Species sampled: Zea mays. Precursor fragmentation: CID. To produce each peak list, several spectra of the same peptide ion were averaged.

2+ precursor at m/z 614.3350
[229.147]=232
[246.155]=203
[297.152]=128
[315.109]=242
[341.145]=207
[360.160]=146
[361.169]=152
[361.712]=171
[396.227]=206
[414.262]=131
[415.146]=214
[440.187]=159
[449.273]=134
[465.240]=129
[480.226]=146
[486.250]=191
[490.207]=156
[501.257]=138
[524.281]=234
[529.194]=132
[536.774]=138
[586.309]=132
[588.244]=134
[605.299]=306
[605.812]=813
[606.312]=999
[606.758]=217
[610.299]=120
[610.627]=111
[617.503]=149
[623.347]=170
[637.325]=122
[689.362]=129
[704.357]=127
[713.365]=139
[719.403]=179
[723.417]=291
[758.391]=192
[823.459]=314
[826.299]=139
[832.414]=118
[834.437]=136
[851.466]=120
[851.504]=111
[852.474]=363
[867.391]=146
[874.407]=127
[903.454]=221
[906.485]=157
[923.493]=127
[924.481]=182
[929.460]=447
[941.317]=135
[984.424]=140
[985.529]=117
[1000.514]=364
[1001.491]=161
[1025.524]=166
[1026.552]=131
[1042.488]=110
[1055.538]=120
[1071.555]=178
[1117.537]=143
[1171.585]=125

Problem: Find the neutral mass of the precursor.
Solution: Result 1226.655 Da; calc: (m/z − 1.00728) × 2.

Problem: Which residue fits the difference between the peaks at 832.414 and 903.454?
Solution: Spacing 71.040 -> alanine (A), residue mass 71.037.

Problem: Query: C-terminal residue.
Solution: Arginine (R)

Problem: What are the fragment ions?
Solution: b6-NH3 606.312, parent-NH3^2 605.812, y9 1000.514, a8 823.459, y5 605.299, b5 524.281, y8 903.454, b4 396.227, y10 1071.555, b7^2 361.712, b6 623.347, y3-NH3 360.160, b8-NH3 834.437, internal-PAQ 297.152, y6 704.357, b8 851.466, y7 832.414

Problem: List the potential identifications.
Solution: RAPAQVVEAMR
Assignment confidence: 99%

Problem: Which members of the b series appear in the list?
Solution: b4, b5, b6, b7 and b8.

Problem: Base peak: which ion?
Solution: Ion: b6-NH3. m/z: 606.312. Corresponds to the first 6 residues (RAPAQV), charge 1+ after loss of ammonia.

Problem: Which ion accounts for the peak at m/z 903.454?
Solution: The annotation at m/z 903.454 is y8, which stands for the last 8 residues (AQVVEAMR), charge 1+.